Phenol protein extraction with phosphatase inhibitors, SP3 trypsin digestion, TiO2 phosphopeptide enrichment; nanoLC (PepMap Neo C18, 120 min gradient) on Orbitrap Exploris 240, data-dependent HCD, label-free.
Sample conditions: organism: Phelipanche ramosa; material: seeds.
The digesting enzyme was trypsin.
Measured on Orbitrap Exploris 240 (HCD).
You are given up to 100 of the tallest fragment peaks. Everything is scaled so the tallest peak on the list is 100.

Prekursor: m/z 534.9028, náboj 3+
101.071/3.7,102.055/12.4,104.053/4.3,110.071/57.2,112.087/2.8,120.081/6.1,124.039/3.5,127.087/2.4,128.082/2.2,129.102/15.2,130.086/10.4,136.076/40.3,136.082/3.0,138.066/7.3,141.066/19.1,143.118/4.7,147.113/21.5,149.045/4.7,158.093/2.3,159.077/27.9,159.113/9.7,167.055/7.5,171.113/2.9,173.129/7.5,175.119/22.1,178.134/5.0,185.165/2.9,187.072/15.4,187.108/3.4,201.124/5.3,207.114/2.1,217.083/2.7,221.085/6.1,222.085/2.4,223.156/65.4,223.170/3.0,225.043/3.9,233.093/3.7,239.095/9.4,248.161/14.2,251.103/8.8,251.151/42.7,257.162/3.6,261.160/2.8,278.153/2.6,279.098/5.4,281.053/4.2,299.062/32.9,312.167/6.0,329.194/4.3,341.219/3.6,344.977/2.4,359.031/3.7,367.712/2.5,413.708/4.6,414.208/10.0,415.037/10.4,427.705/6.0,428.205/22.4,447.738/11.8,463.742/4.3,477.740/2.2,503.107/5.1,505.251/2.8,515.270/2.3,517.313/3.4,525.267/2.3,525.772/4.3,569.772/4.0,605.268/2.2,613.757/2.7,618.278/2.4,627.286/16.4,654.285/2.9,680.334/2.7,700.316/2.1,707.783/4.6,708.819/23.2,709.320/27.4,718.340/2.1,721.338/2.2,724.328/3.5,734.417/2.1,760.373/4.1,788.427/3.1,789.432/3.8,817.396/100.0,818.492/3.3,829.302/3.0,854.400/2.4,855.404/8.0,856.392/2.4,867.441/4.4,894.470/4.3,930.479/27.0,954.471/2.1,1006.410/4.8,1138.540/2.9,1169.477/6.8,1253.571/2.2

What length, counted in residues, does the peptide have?
Peptide length = 13 residues.

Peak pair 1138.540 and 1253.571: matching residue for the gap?
It works out to 115.031, which fits aspartate (D) (residue mass 115.027).

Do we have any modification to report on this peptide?
No reportable modification.

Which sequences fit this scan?
GEYDEDTRYPETK, 99%

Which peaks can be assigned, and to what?
102.055 immonium E, 112.087 immonium R-NH3, 129.102 y1-H2O, 130.086 y1-NH3, 136.076 immonium Y, 147.113 y1, 159.077 a2, 187.072 b2, 248.161 y2, 447.738 y7^2+, 505.251 y8^2+, 569.772 y9^2+, 613.757 b10^2+, 618.278 y10-H2O^2+, 627.286 y10^2+, 708.819 y11^2+, 709.320 y11^2+ iso1, 894.470 y7, 1138.540 y9, 1253.571 y10

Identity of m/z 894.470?
m/z: 894.470 | Ion: y7 | Description: the last 7 residues (TRYPETK), charge 1+

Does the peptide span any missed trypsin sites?
1 left uncut: after R8.

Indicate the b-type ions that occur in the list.
b2 and b10.